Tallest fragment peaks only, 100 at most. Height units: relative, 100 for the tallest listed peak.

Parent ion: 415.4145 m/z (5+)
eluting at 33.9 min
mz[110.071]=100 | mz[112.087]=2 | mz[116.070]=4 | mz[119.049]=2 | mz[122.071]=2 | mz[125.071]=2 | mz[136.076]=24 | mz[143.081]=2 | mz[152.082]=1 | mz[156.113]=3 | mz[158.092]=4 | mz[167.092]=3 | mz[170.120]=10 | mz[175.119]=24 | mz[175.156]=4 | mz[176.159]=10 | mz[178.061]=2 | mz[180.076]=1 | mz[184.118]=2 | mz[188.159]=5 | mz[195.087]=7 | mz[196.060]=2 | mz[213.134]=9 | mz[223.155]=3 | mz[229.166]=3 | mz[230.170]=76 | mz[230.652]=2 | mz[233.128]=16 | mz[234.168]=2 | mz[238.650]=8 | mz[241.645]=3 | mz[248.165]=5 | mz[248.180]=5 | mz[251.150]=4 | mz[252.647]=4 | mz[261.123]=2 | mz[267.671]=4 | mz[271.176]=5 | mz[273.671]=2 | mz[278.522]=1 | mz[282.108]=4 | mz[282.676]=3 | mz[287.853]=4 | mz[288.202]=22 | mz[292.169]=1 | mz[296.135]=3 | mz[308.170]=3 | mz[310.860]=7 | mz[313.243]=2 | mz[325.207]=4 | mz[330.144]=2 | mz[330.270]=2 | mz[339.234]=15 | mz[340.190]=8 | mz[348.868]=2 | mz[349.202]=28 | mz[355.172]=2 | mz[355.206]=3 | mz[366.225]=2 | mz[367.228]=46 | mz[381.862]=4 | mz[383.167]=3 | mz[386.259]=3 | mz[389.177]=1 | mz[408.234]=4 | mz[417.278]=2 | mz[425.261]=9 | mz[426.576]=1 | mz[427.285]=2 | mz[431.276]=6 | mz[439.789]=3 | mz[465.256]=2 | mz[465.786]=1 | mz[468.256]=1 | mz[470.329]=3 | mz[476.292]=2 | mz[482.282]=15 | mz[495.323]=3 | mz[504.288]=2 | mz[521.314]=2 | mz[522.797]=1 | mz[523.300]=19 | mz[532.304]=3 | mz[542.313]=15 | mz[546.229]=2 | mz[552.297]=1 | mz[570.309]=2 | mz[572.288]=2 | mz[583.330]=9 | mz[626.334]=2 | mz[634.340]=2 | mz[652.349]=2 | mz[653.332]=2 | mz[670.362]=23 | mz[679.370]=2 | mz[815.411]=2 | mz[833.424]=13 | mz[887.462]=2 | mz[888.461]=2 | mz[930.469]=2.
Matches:
#1 (tmt)-HHK(tmt)S(ph)DPYSTGHLR (confidence 0.99)
Modifications: a TMT 6/10/11-plex tag on the N-terminus, a TMT 6/10/11-plex tag on K3 and phosphorylation on S4
Formula: C82[13C]8H140N25[15N]2O27P
Monoisotopic mass: 2072.0359 Da
Precursor mass error: +0.1 ppm
Cleavages seen: 11 of 12
Species: Homo sapiens
Measured neutral mass: 2072.036 Da
Annotation:
  175.119 y1
  288.202 y2
  425.261 y3
  213.134 y3++
  482.282 y4
  241.645 y4++
  583.330 y5
  292.169 y5++
  670.362 y6
  833.424 y7
  930.469 y8
  367.228 b1
  184.118 b1++
  504.288 b2
  252.647 b2++
  431.276 b3++
  287.853 b3+++
  572.288 b5++
  381.862 b5+++
  158.092 y1-NH3
  271.176 y2-NH3
  408.234 y3-NH3
  465.256 y4-NH3
  652.349 y6-H2O
  653.332 y6-NH3
  815.411 y7-H2O
  465.786 b4-H3PO4++
  523.300 b5-H3PO4++
  339.234 a1
  476.292 a2
  167.092 internal-GH-CO
  195.087 internal-GH
  223.155 internal-HL-CO
  233.128 internal-PY-CO
  251.150 internal-HL
  261.123 internal-PY
  296.135 internal-TGH
  308.170 internal-GHL
  383.167 internal-STGH
  495.323 internal-HK(tmt)
  110.071 imm H
  112.087 imm R-NH3
  136.076 imm Y
  230.170 whole tag

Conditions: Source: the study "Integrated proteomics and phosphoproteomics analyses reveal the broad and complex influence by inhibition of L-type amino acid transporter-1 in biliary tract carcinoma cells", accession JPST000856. The sample originates from Homo sapiens. Recorded for this sample: strain: KKU-100; material: biliary tract cancer cells; extract: IMAC phosphopeptide enrichment. Digest: trypsin. The mass spectrometer was Q Exactive.